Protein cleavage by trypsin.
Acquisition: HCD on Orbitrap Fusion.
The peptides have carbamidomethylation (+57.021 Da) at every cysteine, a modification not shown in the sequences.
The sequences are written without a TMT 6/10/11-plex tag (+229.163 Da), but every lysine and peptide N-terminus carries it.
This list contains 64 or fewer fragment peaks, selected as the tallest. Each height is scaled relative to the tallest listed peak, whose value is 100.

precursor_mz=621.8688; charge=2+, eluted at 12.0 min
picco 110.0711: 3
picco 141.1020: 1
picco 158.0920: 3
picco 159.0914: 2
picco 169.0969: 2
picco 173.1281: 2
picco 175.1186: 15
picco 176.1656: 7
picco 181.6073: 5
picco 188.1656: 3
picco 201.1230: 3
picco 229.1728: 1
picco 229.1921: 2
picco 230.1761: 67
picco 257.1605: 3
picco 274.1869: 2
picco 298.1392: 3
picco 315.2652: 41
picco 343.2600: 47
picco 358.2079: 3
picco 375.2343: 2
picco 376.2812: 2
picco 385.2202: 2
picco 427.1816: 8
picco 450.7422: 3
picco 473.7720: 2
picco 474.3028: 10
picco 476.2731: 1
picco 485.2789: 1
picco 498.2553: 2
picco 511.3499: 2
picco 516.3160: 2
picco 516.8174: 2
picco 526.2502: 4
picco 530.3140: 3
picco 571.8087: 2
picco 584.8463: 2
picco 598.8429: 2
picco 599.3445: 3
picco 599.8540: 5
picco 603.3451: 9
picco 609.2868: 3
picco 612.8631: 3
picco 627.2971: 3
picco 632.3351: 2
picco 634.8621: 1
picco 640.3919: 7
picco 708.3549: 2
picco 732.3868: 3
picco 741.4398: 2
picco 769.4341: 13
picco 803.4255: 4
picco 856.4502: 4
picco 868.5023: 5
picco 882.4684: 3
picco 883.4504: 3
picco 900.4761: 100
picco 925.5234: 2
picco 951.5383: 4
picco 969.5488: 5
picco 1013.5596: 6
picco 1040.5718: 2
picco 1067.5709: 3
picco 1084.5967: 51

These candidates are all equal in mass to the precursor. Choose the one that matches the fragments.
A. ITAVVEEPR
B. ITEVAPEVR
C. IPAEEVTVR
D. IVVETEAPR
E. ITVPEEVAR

The answer is C. The b and y ions that match come to 4 for A, 6 for B, 13 for C, 4 for D and 4 for E.

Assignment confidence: 99%
Identified fragments: {"141.10": "int(PA-CO)", "158.09": "y1-NH3", "169.10": "int(PA)", "173.13": "int(VT-CO)", "175.12": "y1", "201.12": "int(VT)", "257.16": "y2-NH3", "274.19": "y2", "298.14": "int(PAE)", "358.21": "y3-NH3", "375.23": "y3", "427.18": "int(PAEE)", "450.74": "y8^2+", "474.30": "y4", "526.25": "int(PAEEV)", "603.35": "y5", "612.86": "parent-H2O^2+", "627.30": "int(PAEEVT)", "640.39": "b4", "732.39": "y6", "769.43": "b5", "803.43": "y7", "868.50": "b6", "882.47": "y8-H2O", "883.45": "y8-NH3", "900.48": "y8", "951.54": "b7-H2O", "969.55": "b7"}